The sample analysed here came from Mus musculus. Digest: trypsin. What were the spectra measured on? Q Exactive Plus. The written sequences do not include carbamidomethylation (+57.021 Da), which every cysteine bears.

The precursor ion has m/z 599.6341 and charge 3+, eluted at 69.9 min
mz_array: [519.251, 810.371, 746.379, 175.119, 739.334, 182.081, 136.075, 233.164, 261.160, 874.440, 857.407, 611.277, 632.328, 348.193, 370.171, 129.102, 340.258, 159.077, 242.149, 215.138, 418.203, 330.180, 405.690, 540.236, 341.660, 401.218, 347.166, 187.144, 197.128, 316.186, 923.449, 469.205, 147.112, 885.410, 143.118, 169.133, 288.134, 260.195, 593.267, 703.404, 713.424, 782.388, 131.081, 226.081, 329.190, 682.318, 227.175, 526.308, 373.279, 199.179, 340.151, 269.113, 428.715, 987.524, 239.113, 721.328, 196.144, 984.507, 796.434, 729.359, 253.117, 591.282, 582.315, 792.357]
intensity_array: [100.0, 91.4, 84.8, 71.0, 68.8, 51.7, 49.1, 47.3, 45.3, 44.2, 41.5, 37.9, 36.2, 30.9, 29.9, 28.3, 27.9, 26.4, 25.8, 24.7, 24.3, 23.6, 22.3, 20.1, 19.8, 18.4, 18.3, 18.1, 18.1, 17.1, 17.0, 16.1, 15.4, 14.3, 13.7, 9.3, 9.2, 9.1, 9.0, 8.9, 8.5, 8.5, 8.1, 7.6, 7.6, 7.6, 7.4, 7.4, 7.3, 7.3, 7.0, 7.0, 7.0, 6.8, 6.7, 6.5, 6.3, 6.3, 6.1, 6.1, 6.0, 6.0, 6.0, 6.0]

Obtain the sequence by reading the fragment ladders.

The neutral mass calculated from the precursor m/z 599.6341 and charge 3+ is 1795.880 Da.

y-ion series, C-terminus onward, starting at 19.018 (water plus a proton):
y1 175.119: +156.101 = R
y3 347.166: +172.047 = a mass that would fit D + G
y4 418.203: +71.037 = A
y5 519.251: +101.048 = T
y6 632.328: +113.077 = L/I
y7 746.379: +114.051 = N
y8 874.440: +128.061 = Q
y9 987.524: +113.084 = L/I
Subtract the last y ion from the whole peptide (MH+): 809.36 = a gap, not read here

b fragments, read from the N-terminus, starting with one proton (1.007):
b2 239.113: +238.106 = a mass that would fit H + T
b4 469.205: +230.092 = a mass that would fit E + T, or M + V
b5 540.236: +71.031 = A
b6 611.277: +71.041 = A
b7 682.318: +71.041 = A
b8 739.334: +57.016 = G
b9 810.371: +71.037 = A
b10 923.449: +113.078 = L/I

What the steps support is <gap 238.106><gap 230.092>AAAGALQNLTA<gap 172.047>R; they leave the rest open. I and L are not distinguished.

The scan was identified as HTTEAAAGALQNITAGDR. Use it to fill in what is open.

The gap of 238.106 is HT, calculated 238.107.
The gap of 230.092 is TE, calculated 230.090.
The gap of 172.047 is GD, calculated 172.048.
Whole peptide: calculated 1795.881 Da, measured 1795.880.

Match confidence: 99%
Fragment annotation: {"519.25": "y5", "810.37": "b9", "746.38": "y7", "175.12": "y1", "739.33": "b8", "874.44": "y8", "857.41": "y8-NH3", "611.28": "b6", "632.33": "y6", "370.17": "b8^2", "242.15": "internal-LQ", "215.14": "internal-IT", "418.20": "y4", "405.69": "b9^2", "540.24": "b5", "341.66": "b7^2", "347.17": "y3", "187.14": "internal-IT-CO", "197.13": "internal-IT-H2O", "923.45": "b10", "469.21": "b4", "593.27": "b6-H2O", "682.32": "b7", "428.72": "y8-H2O^2", "987.52": "y9", "239.11": "b2", "721.33": "b8-H2O", "792.36": "b9-H2O"}